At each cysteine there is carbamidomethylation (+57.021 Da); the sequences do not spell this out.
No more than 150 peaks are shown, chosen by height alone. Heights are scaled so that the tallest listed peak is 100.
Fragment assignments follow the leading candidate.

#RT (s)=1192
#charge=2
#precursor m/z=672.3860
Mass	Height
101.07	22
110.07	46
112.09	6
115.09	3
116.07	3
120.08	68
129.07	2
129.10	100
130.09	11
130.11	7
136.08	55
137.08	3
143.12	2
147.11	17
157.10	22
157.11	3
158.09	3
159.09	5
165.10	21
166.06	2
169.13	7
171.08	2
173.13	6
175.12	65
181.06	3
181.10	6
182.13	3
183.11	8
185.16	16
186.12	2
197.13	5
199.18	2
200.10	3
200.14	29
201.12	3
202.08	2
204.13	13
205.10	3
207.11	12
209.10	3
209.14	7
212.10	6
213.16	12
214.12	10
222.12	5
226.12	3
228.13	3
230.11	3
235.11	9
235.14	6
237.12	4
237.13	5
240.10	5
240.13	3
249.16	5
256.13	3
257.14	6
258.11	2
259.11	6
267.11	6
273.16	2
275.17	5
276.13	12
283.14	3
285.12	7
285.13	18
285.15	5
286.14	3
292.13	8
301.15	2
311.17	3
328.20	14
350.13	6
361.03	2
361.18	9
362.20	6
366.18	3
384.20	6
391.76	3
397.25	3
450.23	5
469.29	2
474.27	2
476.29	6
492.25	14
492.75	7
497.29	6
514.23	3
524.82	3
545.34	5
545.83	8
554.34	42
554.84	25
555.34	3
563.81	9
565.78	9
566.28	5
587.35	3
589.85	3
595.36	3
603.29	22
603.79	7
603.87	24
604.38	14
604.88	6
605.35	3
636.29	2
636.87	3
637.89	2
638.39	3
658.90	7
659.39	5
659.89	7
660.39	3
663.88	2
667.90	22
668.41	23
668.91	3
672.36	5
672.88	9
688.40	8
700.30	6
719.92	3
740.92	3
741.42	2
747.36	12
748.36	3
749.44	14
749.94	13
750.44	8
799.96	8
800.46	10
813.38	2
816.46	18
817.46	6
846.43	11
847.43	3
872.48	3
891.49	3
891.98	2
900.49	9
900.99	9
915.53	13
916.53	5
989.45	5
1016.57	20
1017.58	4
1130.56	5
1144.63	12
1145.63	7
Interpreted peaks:
| m/z | ion |
|---|---|
| 101.07 | imm(Q) |
| 112.09 | imm(R-NH3) |
| 157.11 | y1-H2O |
| 158.09 | y1-NH3 |
| 175.12 | y1 |
| 182.13 | b2-H2O |
| 183.11 | b2-NH3 |
| 200.14 | b2 |
| 311.17 | b3-NH3 |
| 328.20 | b3 |
| 361.18 | y3 |
| 474.27 | y4 |
| 563.81 | y10-H2O^2 |
| 587.35 | y5 |
| 636.87 | y11^2 |
| 688.40 | y6 |
| 816.46 | y7 |
| 817.46 | y7 isotope |
| 915.53 | y8 |
| 916.53 | y8 isotope |
| 1016.57 | y9 |
| 1017.58 | y9 isotope |
| 1144.63 | y10 |
Potential peptides: {"AKQTVQTLLGER": "99%"}
Chemical formula: C57H102N18O19; Calculated monoisotopic mass: 1342.7569 Da; Explained intensity: 19%; Bonds covered: 10 of 11; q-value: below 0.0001; Source protein: Phenylalanine--tRNA ligase alpha subunit (pheS, B6EN08); Protein positions: 63-74; Protein's organism: Aliivibrio salmonicida; Measured neutral mass: 1342.757 Da; Order not fixed by the main ion series: G10-E11

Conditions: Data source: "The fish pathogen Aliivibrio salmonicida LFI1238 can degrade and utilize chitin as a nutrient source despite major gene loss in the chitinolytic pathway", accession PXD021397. Sample: Aliivibrio salmonicida LFI1238. Cultures in minimal medium with 1% beta-chitin harvested at mid-exponential phase; supernatant, pellet and chitin-bound fractions; BugBuster lysis, TCA precipitation, short SDS-gel cleanup, in-gel trypsin digestion, C18 ZipTip; label-free LC-MS/MS on Q Exactive. Sample details: strain: LFI1238; medium: minimal medium with 1% beta-chitin as sole carbon source; time: mid-exponential phase. Protein digestion was performed with trypsin. MS instrument: Q Exactive | fragmentation: HCD.